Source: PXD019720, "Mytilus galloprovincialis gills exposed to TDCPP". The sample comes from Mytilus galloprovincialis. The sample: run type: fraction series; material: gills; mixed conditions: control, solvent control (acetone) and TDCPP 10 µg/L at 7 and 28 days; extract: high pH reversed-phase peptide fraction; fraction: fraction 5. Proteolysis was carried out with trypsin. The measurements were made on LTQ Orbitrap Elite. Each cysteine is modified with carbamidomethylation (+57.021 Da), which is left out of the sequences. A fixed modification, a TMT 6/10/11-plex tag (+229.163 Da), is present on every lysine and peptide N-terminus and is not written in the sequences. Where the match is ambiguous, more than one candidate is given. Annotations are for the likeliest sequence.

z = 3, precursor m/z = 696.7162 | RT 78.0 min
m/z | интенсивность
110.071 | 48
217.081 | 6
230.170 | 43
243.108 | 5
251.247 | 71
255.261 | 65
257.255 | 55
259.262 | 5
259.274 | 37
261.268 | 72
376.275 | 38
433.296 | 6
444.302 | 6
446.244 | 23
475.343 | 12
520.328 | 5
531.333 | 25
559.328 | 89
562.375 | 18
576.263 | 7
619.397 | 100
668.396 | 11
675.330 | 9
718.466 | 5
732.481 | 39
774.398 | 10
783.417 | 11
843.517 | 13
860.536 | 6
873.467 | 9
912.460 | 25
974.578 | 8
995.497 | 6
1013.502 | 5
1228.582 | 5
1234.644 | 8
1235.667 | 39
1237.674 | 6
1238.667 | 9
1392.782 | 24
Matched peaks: 619.397 y(4), 559.328 b(3), 110.071 Imm-H, 230.170 tag ion, 732.481 y(5), 376.275 y(1), 912.460 b(6), 531.333 a(3), 446.244 b(2), 562.375 y(3), 843.517 y(6)-NH3, 475.343 y(2), 783.417 b(5), 974.578 y(7), 995.497 b(7)-H2O, 860.536 y(6), 217.081 internal-SE, 1013.502 b(7), 243.108 internal-NQ
Peptide candidates:
1) ESIHSETTNQLGSVK [near certain]
Formula: C83[13C]8H152N22[15N]2O31
Monoisotopic mass: 2087.1264 Da
Precursor mass error: +0.2 ppm
Protein's organism: Mytilus galloprovincialis
Neutral mass: 2087.127 Da
Order taken from the database: E1-S2, H4-S5